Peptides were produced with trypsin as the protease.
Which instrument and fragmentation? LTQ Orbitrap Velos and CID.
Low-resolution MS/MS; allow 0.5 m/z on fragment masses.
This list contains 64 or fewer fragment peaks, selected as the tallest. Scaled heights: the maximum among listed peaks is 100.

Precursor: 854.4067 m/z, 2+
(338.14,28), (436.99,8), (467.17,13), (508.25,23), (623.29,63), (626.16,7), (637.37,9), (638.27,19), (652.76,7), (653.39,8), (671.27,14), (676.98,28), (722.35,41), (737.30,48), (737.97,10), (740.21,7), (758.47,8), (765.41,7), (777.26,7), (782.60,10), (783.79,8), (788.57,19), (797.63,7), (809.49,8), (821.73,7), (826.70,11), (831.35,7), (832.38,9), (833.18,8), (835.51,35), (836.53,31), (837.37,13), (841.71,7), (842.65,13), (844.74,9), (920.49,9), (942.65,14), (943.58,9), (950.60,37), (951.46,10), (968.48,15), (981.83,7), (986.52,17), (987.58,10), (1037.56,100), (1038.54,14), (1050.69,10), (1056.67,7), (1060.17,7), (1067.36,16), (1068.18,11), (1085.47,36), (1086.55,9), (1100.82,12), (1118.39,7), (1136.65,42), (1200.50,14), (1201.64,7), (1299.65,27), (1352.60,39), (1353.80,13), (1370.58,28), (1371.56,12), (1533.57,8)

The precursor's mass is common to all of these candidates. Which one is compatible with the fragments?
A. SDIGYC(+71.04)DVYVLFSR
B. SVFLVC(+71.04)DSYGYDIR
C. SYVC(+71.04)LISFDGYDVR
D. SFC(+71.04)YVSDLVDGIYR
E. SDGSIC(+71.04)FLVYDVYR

Answer: D, SFC(+71.04)YVSDLVDGIYR.

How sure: confident
Identified fragments: 338.14: y2, 508.25: y4, 623.29: y5, 653.39: b5-H2O, 671.27: b5, 722.35: y6, 737.30: y12^2, 740.21: b6-H2O, 758.47: b6, 835.51: y7, 950.60: y8, 951.46: y8 M+1, 968.48: b8-H2O, 986.52: b8, 987.58: b8 M+1, 1037.56: y9, 1038.54: y9 M+1, 1085.47: b9, 1086.55: b9 M+1, 1136.65: y10, 1200.50: b10, 1201.64: b10 M+1, 1299.65: y11, 1352.60: b12-H2O, 1370.58: b12, 1371.56: b12 M+1, 1533.57: b13